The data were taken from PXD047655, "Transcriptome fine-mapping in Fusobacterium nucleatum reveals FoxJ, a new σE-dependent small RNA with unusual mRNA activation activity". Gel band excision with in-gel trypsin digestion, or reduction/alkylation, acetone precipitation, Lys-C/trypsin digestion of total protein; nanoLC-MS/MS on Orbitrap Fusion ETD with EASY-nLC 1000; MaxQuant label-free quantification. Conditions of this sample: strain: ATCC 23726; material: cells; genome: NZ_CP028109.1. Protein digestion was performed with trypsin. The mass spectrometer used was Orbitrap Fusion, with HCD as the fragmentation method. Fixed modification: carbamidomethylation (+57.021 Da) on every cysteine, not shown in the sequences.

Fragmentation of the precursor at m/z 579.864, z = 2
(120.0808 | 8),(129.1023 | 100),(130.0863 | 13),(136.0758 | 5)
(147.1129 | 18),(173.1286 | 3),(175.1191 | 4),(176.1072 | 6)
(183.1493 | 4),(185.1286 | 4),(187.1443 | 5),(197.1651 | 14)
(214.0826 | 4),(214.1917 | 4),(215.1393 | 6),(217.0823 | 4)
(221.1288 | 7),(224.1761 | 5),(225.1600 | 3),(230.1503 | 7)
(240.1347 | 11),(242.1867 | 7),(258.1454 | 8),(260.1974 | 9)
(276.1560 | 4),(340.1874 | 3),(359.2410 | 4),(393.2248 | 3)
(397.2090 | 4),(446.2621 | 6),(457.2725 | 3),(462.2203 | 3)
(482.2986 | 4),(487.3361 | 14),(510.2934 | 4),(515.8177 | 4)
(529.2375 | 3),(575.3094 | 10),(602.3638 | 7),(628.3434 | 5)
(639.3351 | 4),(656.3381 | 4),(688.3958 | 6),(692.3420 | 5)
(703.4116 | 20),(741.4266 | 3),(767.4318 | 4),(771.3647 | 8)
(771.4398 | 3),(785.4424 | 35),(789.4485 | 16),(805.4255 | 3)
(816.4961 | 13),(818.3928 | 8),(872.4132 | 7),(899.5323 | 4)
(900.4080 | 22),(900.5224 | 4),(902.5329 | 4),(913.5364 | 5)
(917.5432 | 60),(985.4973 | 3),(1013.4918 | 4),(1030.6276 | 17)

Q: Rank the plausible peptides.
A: KITLTDAIRK
Confidence: confident

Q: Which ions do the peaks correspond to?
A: y1-H2O = 129.1023; y8 = 917.5432; y6 = 703.4116; y1 = 147.1129; y9 = 1030.6276; y4 = 487.3361; y1-NH3 = 130.0863; y7 = 816.4961; b2 = 242.1867; y5 = 602.3638; b2-H2O = 224.1761; y9++ = 515.8177; y8-H2O = 899.5323; a2 = 214.1917; y8-NH3 = 900.5224; b2-NH3 = 225.1600

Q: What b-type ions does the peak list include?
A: b2.

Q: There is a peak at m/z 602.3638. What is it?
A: m/z 602.3638 is due to y5, that is, the last 5 residues (DAIRK), charge 1+.

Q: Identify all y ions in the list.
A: y1, y4, y5, y6, y7, y8 and y9.